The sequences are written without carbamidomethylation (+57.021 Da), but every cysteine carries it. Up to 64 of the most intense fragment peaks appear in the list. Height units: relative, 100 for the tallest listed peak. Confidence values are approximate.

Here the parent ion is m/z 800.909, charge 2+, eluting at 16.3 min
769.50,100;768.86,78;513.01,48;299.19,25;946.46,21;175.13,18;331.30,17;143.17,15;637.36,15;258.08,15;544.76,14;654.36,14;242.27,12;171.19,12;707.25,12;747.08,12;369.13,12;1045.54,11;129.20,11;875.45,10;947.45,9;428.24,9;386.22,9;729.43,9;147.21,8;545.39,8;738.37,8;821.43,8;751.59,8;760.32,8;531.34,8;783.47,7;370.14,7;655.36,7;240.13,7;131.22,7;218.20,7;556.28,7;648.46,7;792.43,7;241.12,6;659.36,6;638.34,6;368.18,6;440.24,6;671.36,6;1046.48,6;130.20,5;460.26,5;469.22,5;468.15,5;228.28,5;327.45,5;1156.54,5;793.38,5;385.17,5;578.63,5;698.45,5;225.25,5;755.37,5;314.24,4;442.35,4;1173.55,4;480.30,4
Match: LQGVDSVM[+15.9949]TPPERR [0.99]
Modifications: oxidation on M8; Chemical formula: C66H113N21O23S; Bonds covered: 8 of 13; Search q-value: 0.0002; Precursor neutral mass: 1599.803 Da
Fragment ions:
175.13	y_1
225.25	b_2-17
242.27	b_2
299.19	b_3
314.24	y_2-17
331.30	y_2
442.35	y_3-18
460.26	y_3
544.76	y_9^2
637.36	y_5-17
638.34	y_5-17 iso1
654.36	y_5
655.36	y_5 iso1
738.37	y_6-17
755.37	y_6

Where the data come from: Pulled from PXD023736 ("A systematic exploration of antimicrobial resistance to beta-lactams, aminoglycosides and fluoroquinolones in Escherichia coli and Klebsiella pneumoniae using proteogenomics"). The sample derives from Escherichia coli. Experimental condition: material: cell pellet; medium: Mueller-Hinton II broth; time: overnight culture. Proteolysis: trypsin. The spectra come from Orbitrap Fusion Lumos, and fragmentation was by HCD. Expect fragment mass errors of up to 0.5 m/z.